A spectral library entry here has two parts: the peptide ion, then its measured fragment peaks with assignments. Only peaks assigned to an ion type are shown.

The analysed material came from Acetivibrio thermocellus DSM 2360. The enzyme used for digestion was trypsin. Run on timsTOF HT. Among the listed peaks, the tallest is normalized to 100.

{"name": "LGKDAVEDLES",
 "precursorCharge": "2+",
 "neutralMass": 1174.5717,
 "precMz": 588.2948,
 "msms": {"186.122": [10, "GK internal"], "215.137": [9, "LE-CO internal"], "217.082": [28, "y2-H2O"], "235.093": [9, "y2"], "243.133": [13, "LE internal"], "358.160": [11, "EDL internal"], "414.232": [16, "b4"], "414.706": [36, "b8++"], "445.197": [12, "y4-H2O"], "485.276": [26, "b5"], "487.198": [8, "EDLE internal"], "535.767": [11, "b10++"], "574.236": [10, "y5-H2O"], "579.291": [7, "p-H2O++"], "584.336": [33, "b6"], "713.381": [35, "b7"], "828.406": [100, "b8"], "941.495": [56, "b9"]}}
Confidence in the match: 0.99